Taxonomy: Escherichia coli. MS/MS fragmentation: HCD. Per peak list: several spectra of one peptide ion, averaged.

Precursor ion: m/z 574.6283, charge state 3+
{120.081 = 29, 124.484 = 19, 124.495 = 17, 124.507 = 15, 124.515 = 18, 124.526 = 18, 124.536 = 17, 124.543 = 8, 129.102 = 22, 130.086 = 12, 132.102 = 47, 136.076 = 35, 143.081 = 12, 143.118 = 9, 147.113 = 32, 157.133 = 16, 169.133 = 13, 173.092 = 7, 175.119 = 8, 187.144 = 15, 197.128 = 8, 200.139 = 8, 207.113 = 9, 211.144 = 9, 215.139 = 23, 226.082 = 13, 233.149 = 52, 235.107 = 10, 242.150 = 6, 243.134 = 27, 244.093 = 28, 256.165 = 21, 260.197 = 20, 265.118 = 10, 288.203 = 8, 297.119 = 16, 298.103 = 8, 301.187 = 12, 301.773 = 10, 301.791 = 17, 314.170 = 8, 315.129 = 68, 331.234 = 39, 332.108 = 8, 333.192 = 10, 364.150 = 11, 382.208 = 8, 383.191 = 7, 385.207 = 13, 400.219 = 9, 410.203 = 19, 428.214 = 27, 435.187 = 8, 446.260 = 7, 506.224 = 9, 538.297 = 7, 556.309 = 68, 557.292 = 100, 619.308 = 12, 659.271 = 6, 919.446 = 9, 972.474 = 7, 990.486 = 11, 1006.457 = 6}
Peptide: AAIEYAIANDRDSVTL
Confidence in the match: 99%
Chemical formula: C74H120N20O27
Monoisotopic mass: 1720.8632 Da
Explained intensity: 22%
Bonds covered: 8 of 15
Residues whose order the peaks leave open: Y5-A6, N9-V14
Peaks accounted for: y1 = 132.102, immonium Y = 136.076, b2 = 143.081, y2-H2O = 215.139, y2 = 233.149, b3 = 256.165, int(AIE) = 314.170, int(EYA) = 364.150, b4 = 385.207, b6 = 619.308, y8 = 919.446, y9-H2O = 972.474, y9 = 990.486